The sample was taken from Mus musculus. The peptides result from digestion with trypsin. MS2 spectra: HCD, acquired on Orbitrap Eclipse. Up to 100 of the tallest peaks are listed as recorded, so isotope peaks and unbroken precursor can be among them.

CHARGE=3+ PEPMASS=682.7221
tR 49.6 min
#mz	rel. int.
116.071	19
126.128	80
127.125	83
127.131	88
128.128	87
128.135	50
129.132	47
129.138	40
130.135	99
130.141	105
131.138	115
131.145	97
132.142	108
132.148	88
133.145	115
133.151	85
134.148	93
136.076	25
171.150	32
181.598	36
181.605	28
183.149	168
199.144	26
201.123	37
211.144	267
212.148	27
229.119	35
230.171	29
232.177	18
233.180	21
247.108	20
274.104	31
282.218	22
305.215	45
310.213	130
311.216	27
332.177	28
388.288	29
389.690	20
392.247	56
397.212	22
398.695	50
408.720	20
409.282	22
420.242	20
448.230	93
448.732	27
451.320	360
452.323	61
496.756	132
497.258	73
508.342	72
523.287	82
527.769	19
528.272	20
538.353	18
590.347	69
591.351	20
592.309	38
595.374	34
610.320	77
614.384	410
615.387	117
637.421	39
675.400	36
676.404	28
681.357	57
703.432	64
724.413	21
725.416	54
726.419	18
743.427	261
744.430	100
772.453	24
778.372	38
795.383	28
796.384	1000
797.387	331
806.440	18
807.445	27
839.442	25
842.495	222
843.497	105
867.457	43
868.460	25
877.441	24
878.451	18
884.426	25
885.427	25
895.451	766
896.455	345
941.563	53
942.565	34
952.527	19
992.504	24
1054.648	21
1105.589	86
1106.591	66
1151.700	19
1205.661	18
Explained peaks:
| m/z | ion |
|---|---|
| 796.38 | b5 |
| 895.45 | b6 |
| 614.38 | y2 |
| 451.32 | y1 |
| 896.46 | b6 isotope |
| 797.39 | b5 isotope |
| 211.14 | PL internal |
| 743.43 | y3 |
| 842.50 | y4 |
| 183.15 | PL-CO internal |
| 310.21 | VPL internal |
| 615.39 | y2 isotope |
| 131.14 | reporter |
| 133.15 | reporter |
| 132.14 | reporter |
| 843.50 | y4 isotope |
| 130.14 | reporter |
| 744.43 | y3 isotope |
| 130.14 | reporter |
| 131.15 | reporter |
| 134.15 | reporter |
| 127.13 | reporter |
| 132.15 | reporter |
| 128.13 | reporter |
| 1105.59 | b8 |
| 133.15 | reporter |
| 127.13 | reporter |
| 523.29 | b2 |
| 126.13 | reporter |
| 610.32 | b3 |
| 1106.59 | b8 isotope |
| 452.32 | y1 isotope |
| 392.25 | b1 |
| 725.42 | y3-H2O |
| 941.56 | y5 |
| 128.14 | reporter |
| 129.13 | reporter |
| 305.22 | whole tag |
| 867.46 | a6 |
| 129.14 | reporter |
| 592.31 | b3-H2O |
| 778.37 | b5-H2O |
| 201.12 | VE-CO internal |
| 229.12 | VE internal |
| 942.57 | y5 isotope |
| 171.15 | VV-CO internal |
| 274.10 | SAD internal |
| 212.15 | PL internal isotope |
| 311.22 | VPL internal isotope |
| 199.14 | VV internal |
| 868.46 | a6 isotope |
| 136.08 | Imm-Y |
| 877.44 | b6-H2O |
| 992.50 | b7 |
| 409.28 | VPLV internal |
| 1054.65 | y6 |
| 1151.70 | y7 |
| 878.45 | b6-H2O isotope |
| 726.42 | y3-H2O isotope |
Peptide call: (+304.21)-SMSADVPLVVEYK(+304.21)
Assignment confidence: 99%
Molecular formula: C80[13C]14H154N16[15N]4O27S; Calculated monoisotopic mass: 2045.1364 Da; Error: +3.9 ppm; Explained intensity: 83%; Bonds covered: 11 of 12; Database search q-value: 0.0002; Organism: Mus musculus; Residues whose order the peaks leave open: A4-D5